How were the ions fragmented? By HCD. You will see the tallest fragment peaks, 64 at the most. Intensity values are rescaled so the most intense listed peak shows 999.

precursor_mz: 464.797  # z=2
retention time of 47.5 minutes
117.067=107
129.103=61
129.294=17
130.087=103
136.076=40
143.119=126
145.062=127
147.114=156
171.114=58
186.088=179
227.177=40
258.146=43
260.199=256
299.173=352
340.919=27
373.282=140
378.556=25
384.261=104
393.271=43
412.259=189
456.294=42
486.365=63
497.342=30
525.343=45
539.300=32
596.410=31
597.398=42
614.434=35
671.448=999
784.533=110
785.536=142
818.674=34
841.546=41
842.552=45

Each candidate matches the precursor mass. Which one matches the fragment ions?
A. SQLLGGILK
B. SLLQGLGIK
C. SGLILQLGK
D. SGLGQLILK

SGLGQLILK, option D. Matched b and y ions: 4 for A, 3 for B, 6 for C and 10 for D.

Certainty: secure
Identified fragments: [(671.448, "y6"), (299.173, "int LGQ"), (260.199, "y2"), (412.259, "int LGQL"), (186.088, "int GQ"), (147.114, "y1"), (373.282, "y3"), (145.062, "b2"), (143.119, "int GL-CO"), (784.533, "y7"), (117.067, "a2"), (384.261, "y7-NH3++"), (130.087, "y1-NH3"), (486.365, "y4"), (129.103, "y1-H2O"), (171.114, "int GL"), (258.146, "b3"), (597.398, "y5-NH3"), (841.546, "y8"), (227.177, "int LI"), (614.434, "y5")]